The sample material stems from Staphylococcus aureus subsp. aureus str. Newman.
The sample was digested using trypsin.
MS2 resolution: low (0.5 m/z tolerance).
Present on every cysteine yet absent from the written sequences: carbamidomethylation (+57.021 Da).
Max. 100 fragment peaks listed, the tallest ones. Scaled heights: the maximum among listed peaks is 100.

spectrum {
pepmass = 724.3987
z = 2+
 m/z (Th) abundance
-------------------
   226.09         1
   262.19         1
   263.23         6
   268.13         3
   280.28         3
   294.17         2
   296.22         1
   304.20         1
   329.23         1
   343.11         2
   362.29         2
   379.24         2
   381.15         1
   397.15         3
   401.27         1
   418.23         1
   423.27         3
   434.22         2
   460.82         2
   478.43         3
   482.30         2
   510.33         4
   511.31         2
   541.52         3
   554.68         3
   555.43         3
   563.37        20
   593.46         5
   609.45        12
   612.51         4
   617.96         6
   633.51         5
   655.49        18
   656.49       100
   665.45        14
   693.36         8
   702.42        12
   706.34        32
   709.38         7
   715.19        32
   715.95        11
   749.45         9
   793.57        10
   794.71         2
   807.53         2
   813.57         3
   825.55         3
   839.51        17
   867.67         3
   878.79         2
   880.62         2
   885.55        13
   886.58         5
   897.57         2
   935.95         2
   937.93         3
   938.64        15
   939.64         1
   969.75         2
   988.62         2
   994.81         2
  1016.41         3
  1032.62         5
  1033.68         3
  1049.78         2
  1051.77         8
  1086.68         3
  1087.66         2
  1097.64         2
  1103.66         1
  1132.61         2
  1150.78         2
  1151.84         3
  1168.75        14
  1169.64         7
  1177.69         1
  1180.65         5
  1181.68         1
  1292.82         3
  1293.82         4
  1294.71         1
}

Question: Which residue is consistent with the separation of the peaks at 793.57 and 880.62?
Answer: The difference is 87.05, which corresponds to serine (S), residue mass 87.03.

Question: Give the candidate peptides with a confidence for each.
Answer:
1) MK(+8.01)EIVIASNNQGK(+8.01)	0.99

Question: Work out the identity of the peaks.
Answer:
268.13  b2
379.24  b3-H2O
510.33  b4
609.45  b5
655.49  y6
709.38  y7-NH3
715.19  precursor-H2O++
793.57  b7
794.71  b7 isotope
839.51  y8
880.62  b8
938.64  y9
939.64  y9 isotope
1051.77  y10
1180.65  y11
1181.68  y11 isotope
1293.82  b12
1294.71  b12 isotope

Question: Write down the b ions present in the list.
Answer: b2, b4, b5, b7, b8 and b12.

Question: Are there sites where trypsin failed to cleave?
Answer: Count: 0.

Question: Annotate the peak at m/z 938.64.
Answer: Peak at m/z 938.64, assigned y9: the last 9 residues (VIASNNQGK), charge 1+.

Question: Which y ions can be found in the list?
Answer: y6, y8, y9, y10 and y11.